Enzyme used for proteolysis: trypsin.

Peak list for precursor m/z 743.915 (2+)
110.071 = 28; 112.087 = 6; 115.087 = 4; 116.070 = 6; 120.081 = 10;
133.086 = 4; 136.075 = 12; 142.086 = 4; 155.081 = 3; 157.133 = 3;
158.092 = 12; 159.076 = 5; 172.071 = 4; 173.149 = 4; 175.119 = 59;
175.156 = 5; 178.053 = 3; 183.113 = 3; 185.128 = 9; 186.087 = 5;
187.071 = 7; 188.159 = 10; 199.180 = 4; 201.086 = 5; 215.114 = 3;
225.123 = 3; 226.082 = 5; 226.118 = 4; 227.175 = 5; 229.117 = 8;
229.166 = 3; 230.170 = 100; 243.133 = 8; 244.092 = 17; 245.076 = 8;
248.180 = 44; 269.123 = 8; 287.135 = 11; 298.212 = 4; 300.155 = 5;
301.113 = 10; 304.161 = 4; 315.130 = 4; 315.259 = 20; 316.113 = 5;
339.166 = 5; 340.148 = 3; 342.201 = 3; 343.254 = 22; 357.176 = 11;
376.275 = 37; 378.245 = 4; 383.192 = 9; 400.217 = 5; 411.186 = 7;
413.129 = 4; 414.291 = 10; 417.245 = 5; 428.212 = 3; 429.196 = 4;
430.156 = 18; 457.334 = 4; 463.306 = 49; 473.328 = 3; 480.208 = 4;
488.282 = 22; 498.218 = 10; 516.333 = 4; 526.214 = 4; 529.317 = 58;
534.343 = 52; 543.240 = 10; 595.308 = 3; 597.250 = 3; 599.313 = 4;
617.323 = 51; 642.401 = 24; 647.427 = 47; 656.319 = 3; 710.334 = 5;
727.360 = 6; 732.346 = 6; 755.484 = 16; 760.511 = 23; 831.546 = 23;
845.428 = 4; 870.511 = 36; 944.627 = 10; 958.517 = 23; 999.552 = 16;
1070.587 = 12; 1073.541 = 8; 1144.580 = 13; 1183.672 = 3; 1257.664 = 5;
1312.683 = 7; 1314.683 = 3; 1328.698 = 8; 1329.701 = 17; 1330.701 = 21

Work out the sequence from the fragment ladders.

Taking the precursor at m/z 743.915 with its charge of 2+, we get a neutral mass of 1485.815 Da.

y series read C-terminus first; origin at water plus a proton (19.018):
y1 175.119: +156.101 = R
y2 304.161: +129.042 = E
y3 417.245: +113.084 = L/I
y4 488.282: +71.037 = A
y5 617.323: +129.041 = E
y6 732.346: +115.023 = D
y7 845.428: +113.082 = L/I
y8 958.517: +113.089 = L/I
y9 1073.541: +115.024 = D
y10 1144.580: +71.039 = A
End of the y ladder to MH+: 342.24 = L/I with the terminal +229.16

Series: b; read from: N-terminus; start: a proton (1.007):
b1 343.254: +342.247 = L/I with the terminal +229.16
b2 414.291: +71.037 = A
b3 529.317: +115.026 = D
b4 642.401: +113.084 = L/I
b5 755.484: +113.083 = L/I
b6 870.511: +115.027 = D
b7 999.552: +129.041 = E
b8 1070.587: +71.035 = A
b9 1183.672: +113.085 = L/I
Last b ion to whole peptide (MH+, less water): 285.14 = possibly E + R, or V + W (order not shown)

Peptide: [TMT6plex]-LADLLDEALER | calculated mass: 1485.824 Da. The steps do not tell L from I, so the letters chosen there are not shown by the ladders.

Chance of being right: 90%
Peak labels: 175.119 is y1+; 304.161 is y2+; 417.245 is y3+; 488.282 is y4+; 617.323 is y5+; 732.346 is y6+; 845.428 is y7+; 958.517 is y8+; 1073.541 is y9+; 1144.580 is y10+; 343.254 is b1+; 414.291 is b2+; 529.317 is b3+; 642.401 is b4+; 755.484 is b5+; 870.511 is b6+; 999.552 is b7+; 1070.587 is b8+; 1183.672 is b9+; 158.092 is y1-NH3+; 287.135 is y2-NH3+; 400.217 is y3-NH3+; 599.313 is y5-H2O+; 315.259 is a1+; 300.155 is internal-ADL; 316.113 is internal-DEA; 342.201 is internal-DLL; 429.196 is internal-LDEA; 112.087 is Imm-R-NH3; 230.170 is whole tag